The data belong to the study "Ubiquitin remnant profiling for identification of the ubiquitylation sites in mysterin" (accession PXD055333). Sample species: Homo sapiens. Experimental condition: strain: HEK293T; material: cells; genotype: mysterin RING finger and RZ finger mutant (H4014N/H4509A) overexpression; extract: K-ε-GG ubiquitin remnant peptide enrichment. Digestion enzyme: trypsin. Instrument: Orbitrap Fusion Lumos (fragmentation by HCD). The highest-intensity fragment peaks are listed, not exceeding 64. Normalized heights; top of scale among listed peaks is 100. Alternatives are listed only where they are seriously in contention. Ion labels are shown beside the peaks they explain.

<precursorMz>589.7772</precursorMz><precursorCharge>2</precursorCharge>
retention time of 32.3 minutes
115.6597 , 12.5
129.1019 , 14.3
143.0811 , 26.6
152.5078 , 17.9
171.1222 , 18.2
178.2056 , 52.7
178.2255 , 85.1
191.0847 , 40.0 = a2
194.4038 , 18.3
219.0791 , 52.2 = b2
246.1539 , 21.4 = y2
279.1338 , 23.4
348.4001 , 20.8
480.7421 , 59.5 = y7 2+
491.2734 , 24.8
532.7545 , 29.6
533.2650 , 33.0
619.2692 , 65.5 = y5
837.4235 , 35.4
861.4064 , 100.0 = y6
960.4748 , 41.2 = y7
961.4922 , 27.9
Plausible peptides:
1) SMVK[+114.0429]EDEAR, 0.99
Calculated mass: 1177.5397 Da
Error: +0.1 ppm
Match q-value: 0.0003
Protein's organism: Homo sapiens
Observed mass: 1177.540 Da